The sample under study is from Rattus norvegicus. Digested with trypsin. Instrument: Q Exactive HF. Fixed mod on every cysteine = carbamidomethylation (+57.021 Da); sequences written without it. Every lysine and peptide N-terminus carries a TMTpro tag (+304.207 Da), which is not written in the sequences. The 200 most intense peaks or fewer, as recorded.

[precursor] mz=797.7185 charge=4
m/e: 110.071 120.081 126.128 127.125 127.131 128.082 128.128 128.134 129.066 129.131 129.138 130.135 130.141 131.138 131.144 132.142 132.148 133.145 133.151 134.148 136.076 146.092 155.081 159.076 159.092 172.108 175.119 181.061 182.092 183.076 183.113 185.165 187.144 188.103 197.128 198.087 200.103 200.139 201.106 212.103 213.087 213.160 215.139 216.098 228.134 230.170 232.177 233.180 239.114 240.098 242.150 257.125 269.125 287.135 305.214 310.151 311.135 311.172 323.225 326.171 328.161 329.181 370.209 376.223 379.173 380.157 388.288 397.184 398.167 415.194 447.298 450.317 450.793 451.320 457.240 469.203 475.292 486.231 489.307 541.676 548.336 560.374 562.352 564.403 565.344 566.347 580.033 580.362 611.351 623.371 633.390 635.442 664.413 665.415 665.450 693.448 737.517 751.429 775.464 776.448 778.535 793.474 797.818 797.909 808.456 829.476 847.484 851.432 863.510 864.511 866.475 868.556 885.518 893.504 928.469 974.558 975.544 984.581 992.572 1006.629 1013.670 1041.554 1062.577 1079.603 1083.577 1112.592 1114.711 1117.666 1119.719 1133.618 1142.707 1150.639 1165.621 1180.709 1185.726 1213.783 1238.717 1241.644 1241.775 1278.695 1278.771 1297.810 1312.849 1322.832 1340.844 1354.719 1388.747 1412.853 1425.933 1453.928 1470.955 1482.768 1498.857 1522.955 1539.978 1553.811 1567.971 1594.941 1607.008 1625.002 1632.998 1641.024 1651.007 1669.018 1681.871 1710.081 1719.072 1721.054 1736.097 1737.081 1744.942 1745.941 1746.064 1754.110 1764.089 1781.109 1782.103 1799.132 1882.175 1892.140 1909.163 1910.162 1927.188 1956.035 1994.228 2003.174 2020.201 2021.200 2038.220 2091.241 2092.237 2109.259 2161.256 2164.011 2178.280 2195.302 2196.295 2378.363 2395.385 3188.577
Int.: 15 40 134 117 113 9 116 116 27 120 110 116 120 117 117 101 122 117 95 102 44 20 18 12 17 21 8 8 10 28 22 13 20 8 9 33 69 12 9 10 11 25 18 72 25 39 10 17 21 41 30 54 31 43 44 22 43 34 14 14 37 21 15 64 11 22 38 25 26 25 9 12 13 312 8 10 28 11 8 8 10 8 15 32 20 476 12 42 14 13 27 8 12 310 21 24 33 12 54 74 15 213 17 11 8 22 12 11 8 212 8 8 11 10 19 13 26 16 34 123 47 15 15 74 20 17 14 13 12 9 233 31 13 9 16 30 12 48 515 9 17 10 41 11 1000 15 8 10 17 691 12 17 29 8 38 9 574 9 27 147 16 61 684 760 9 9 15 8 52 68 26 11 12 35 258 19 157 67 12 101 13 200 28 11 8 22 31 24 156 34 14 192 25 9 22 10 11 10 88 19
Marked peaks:
1340.844: b6
1669.018: b9
1453.928: b7
1651.007: b9-H2O
1567.971: b8
1241.775: b5
566.347: y2
451.320: y1
665.415: y3
1764.089: b10-H2O
1142.707: b4
793.474: y4
864.511: y5
1910.162: b11
2109.259: b13
1782.103: b10
2038.220: b12
126.128: reporter ion
132.148: reporter ion
130.141: reporter ion
129.131: reporter ion
131.144: reporter ion
127.125: reporter ion
131.138: reporter ion
133.145: reporter ion
128.128: reporter ion
130.135: reporter ion
128.134: reporter ion
127.131: reporter ion
129.138: reporter ion
134.148: reporter ion
1892.140: b11-H2O
132.142: reporter ion
133.151: reporter ion
2395.385: b16
776.448: y4-NH3
1079.603: y7
216.098: internal-NT
200.103: internal-QA
1641.024: a9
775.464: y4-H2O
257.125: internal-QQ
1013.670: b3
136.076: imm(Y)
305.214: intact tag
287.135: internal-QAS
1312.849: a6
1539.978: a8
328.161: internal-QQA
1754.110: a10
2091.241: b13-H2O
992.572: y6
311.172: internal-LNT-H2O
198.087: internal-NT-H2O
737.517: b1
2020.201: b12-H2O
1150.639: y8
269.125: internal-QAS-H2O
1213.783: a5
242.150: internal-LQ
975.544: y6-NH3
213.160: internal-VL
228.134: internal-LN
415.194: internal-QQAS
2021.200: b12-H2O M+1
2178.280: b14-H2O
329.181: internal-LNT
172.108: internal-QA-CO
187.144: internal-TL-CO
215.139: internal-TL
1425.933: a7
1062.577: y7-NH3
370.209: internal-LQQ
2092.237: b13-H2O M+1
1114.711: a4
185.165: internal-VL-CO
450.793: b2 2+
974.558: y6-H2O
847.484: y5-NH3
1882.175: a11
159.076: internal-AS
200.139: internal-LN-CO
1322.832: b6-H2O
548.336: y2-H2O
2378.363: b16-NH3
1133.618: y8-NH3
197.128: internal-TL-H2O
1278.695: y9
201.106: internal-QA M+1
457.240: internal-NTLQ
1388.747: y10-H2O
188.103: internal-NT-CO
Sequence: KYLEVVLNTLQQASQAQVDK
Confidence in the match: very high
Could also be: none
Molecular formula: C124[13C]21H242N30[15N]6O42; Precursor mass error: +0.5 ppm; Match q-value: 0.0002; Protein match: Importin subunit beta-1 (Kpnb1, P52296); Precursor neutral mass: 3186.845 Da; Stretches of unproven order: none